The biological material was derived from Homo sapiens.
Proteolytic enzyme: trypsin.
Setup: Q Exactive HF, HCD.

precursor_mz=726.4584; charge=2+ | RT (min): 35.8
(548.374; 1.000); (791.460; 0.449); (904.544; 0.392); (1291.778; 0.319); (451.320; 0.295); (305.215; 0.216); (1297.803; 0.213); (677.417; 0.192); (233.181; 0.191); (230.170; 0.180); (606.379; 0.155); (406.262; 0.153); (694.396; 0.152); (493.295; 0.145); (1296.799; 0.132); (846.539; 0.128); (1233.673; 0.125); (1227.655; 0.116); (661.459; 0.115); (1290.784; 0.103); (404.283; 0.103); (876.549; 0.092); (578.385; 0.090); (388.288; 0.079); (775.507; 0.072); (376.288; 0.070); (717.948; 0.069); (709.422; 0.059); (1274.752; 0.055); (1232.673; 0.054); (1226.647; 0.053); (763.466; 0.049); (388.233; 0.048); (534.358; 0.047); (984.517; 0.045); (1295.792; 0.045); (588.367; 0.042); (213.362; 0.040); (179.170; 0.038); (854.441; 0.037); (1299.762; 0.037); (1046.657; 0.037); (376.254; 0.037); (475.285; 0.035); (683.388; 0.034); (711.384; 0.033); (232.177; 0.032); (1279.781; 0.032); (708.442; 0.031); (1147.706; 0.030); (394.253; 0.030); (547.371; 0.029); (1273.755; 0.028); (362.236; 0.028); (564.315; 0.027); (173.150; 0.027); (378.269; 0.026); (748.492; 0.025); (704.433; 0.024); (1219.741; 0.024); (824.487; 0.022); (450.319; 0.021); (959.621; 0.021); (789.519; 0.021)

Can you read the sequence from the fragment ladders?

The precursor, m/z 726.4584 with charge state 2+, has neutral mass 1450.902 Da.

Start at 19.018 (water plus a proton) and follow the y series from the C-terminus:
y1 451.320: +432.302 = K(+304.21)
y2 548.374: +97.054 = P
y3 661.459: +113.085 = L/I
y4 775.507: +114.048 = N
y5 846.539: +71.032 = A
y6 959.621: +113.082 = L/I
y7 1046.657: +87.036 = S
MH+ exceeds the last y ion by 405.25, corresponding to T with the terminal +304.21

b ladder from the N-terminus, baseline proton = 1.007:
b1 406.262: +405.255 = T with the terminal +304.21
b2 493.295: +87.033 = S
b3 606.379: +113.084 = L/I
b4 677.417: +71.038 = A
b5 791.460: +114.043 = N
b6 904.544: +113.084 = L/I
Gap between the last b ion and the whole peptide (MH+, less water): 529.35 = a mass that would fit K(+304.21) + P

The peptide assignment is [+304.2071]-TSIANLPK[+304.2071], for which the calculated mass is 1450.900 Da. The ladders do not distinguish L from I.

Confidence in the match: 99%
Annotated peaks:
451.320  y1
548.374  y2
661.459  y3
775.507  y4
846.539  y5
959.621  y6
1046.657  y7
406.262  b1
493.295  b2
606.379  b3
677.417  b4
791.460  b5
904.544  b6
475.285  b2-H2O
588.367  b3-H2O
378.269  a1
578.385  a3
763.466  a5
876.549  a6
717.948  prec-NH3 2+
305.215  cleaved tag